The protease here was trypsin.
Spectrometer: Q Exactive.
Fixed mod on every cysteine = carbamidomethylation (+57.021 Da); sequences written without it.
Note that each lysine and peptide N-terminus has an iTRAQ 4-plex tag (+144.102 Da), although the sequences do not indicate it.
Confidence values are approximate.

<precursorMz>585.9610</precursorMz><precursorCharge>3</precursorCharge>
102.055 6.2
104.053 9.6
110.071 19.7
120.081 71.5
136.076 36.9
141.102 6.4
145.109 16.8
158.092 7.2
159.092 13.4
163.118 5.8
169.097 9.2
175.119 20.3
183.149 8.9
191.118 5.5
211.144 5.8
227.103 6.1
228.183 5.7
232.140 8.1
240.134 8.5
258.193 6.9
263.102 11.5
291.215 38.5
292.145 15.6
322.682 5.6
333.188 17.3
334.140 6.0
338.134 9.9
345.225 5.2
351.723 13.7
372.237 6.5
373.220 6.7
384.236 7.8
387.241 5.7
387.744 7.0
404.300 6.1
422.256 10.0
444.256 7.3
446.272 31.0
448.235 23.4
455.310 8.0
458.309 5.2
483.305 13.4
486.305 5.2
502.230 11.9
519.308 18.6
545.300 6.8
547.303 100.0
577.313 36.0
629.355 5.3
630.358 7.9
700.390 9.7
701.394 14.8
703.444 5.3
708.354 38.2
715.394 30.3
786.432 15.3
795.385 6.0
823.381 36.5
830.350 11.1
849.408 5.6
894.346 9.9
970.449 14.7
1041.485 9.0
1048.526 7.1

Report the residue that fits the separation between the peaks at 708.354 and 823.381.
The gap amounts to 115.027; the matching residue is aspartate (D) at residue mass 115.027.

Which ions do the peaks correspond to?
| m/z | ion |
|---|---|
| 547.303 | b4 |
| 120.081 | Imm-F |
| 708.354 | y6 |
| 823.381 | y7 |
| 577.313 | y5 |
| 446.272 | y4 |
| 715.394 | b6 |
| 448.235 | b3 |
| 175.119 | y1 |
| 519.308 | a4 |
| 333.188 | y3 |
| 145.109 | tag ion |
| 292.145 | b1 |
| 786.432 | b7 |
| 970.449 | y8 |
| 483.305 | b4-64 |
| 502.230 | PAAFD internal |
| 263.102 | FD internal |
| 104.053 | Imm-M |
| 169.097 | PA internal |
| 1041.485 | y9 |
| 240.134 | PAA internal |
| 232.140 | y2 |
| 384.236 | b3-64 |
| 158.092 | y1-17 |
| 1048.526 | b9 |
| 141.102 | PA-28 internal |
| 334.140 | AFD internal |

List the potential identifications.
{"M(ox)VGVPAAFDMMLTGR": 0.99}